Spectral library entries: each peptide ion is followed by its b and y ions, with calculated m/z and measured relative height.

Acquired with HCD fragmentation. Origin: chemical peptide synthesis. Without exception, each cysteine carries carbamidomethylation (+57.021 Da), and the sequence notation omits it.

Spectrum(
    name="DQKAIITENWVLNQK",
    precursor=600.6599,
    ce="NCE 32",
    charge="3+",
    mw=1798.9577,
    peak_list=[(147.1128,70,"y1+"),(244.0928,180,"b2+"),(275.1714,130,"y2+"),(372.1878,200,"b3+"),(389.2143,460,"y3+"),(394.2267,30,"y6++"),(443.2249,220,"b4+"),(450.2453,30,"b8++"),(502.2984,1000,"y4+"),(507.2667,20,"b9++"),(556.3090,420,"b5+"),(600.3064,60,"b10++"),(601.3668,890,"y5+"),(669.3930,260,"b6+"),(706.3826,70,"b12++"),(770.4407,180,"b7+"),(787.4461,280,"y6+"),(899.4833,80,"b8+"),(901.4890,250,"y7+"),(1013.5262,320,"b9+"),(1030.5316,70,"y8+"),(1131.5793,40,"y9+"),(1199.6055,10,"b10+")]
)

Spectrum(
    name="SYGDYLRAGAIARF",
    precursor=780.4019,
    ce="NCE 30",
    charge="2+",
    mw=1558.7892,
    peak_list=[(166.0863,54,"y1+"),(251.1026,89,"b2+"),(393.2245,36,"y3+"),(423.1510,54,"b4+"),(569.3300,1000,"y10++"),(586.2144,54,"b5+"),(626.8435,54,"y11++"),(634.3671,107,"y6+"),(697.8624,339,"b13++"),(705.4042,125,"y7+"),(855.3995,107,"b7+"),(1054.4952,71,"b10+"),(1167.5793,54,"b11+"),(1238.6165,89,"b12+")]
)

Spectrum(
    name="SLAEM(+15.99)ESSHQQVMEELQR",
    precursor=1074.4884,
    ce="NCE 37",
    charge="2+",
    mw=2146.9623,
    peak_list=[(175.1190,495,"y1+"),(201.1234,1000,"b2+"),(272.1605,670,"b3+"),(303.1775,186,"y2+"),(401.2031,381,"b4+"),(416.2616,454,"y3+"),(545.3042,495,"y4+"),(674.3468,516,"y5+"),(805.3873,680,"y6+"),(904.4557,392,"y7+"),(1032.5143,608,"y8+"),(1160.5729,917,"y9+"),(1297.6317,443,"y10+"),(1384.6638,392,"y11+"),(1471.6958,454,"y12+"),(1600.7384,206,"y13+")]
)

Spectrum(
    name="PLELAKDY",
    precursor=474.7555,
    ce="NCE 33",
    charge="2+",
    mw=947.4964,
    peak_list=[(182.0812,390,"y1+"),(211.1441,1000,"b2+"),(297.1081,310,"y2+"),(340.1867,790,"b3+"),(384.2185,260,"b7++"),(425.2031,980,"y3+"),(453.2708,290,"b4+"),(496.2402,550,"y4+"),(524.3079,140,"b5+"),(609.3243,360,"y5+"),(738.3668,490,"y6+"),(767.4298,40,"b7+"),(851.4509,320,"y7+")]
)

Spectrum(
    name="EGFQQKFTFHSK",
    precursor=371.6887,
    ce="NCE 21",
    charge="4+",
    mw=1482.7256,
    peak_list=[(147.1128,68,"y1+"),(186.1055,51,"y3++"),(234.1448,136,"y2+"),(259.6397,51,"y4++"),(298.8326,153,"y7+++"),(310.1635,85,"y5++"),(341.5188,305,"y8+++"),(371.2037,1000,"y3+"),(383.6978,322,"y6++"),(384.2050,576,"y9+++"),(433.2278,712,"y10+++"),(447.7452,85,"y7++"),(452.2349,373,"y11+++"),(511.7745,102,"y8++"),(518.2722,169,"y4+"),(575.8038,153,"y9++"),(619.3198,186,"y5+"),(766.3882,51,"y6+")]
)

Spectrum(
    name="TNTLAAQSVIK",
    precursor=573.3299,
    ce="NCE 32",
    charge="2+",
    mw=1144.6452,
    peak_list=[(147.1128,110,"y1+"),(216.0979,630,"b2+"),(260.1969,120,"y2+"),(317.1456,290,"b3+"),(359.2653,50,"y3+"),(415.2607,10,"y8++"),(430.2296,20,"b4+"),(446.2973,140,"y4+"),(501.2667,10,"b5+"),(572.3038,20,"b6+"),(574.3559,120,"y5+"),(645.3930,440,"y6+"),(716.4301,1000,"y7+"),(829.5142,390,"y8+"),(930.5618,380,"y9+")]
)

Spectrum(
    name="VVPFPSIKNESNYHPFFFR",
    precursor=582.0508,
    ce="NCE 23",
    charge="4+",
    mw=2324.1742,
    peak_list=[(199.1441,110,"b2+"),(628.3127,250,"y15+++"),(677.3355,30,"y16+++"),(709.6864,1000,"y17+++"),(713.3770,20,"y5+"),(941.9654,60,"y15++")]
)

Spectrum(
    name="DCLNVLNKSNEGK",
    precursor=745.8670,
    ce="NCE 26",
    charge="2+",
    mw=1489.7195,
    peak_list=[(147.1128,80,"y1+"),(204.1343,290,"y2+"),(276.0649,530,"b2+"),(389.1489,90,"b3+"),(447.2198,130,"y4+"),(503.1919,360,"b4+"),(534.2518,310,"y5+"),(551.7962,70,"y10++"),(602.2603,390,"b5+"),(608.3383,370,"y11++"),(662.3468,100,"y6+"),(688.3536,570,"y12++"),(715.3444,110,"b6+"),(776.3897,430,"y7+"),(889.4738,1000,"y8+"),(988.5422,370,"y9+"),(1102.5851,550,"y10+"),(1287.5997,190,"b11+")]
)

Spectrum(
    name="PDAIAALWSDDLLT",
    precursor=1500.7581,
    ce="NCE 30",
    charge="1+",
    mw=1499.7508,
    peak_list=[(213.0870,140,"b2+"),(284.1241,560,"b3+"),(397.2082,340,"b4+"),(468.2453,360,"b5+"),(539.2824,1000,"b6+"),(652.3665,460,"b7+"),(838.4457,140,"b8+"),(925.4778,80,"b9+"),(1155.5317,170,"b11+"),(1268.6157,60,"b12+"),(1381.6998,50,"b13+")]
)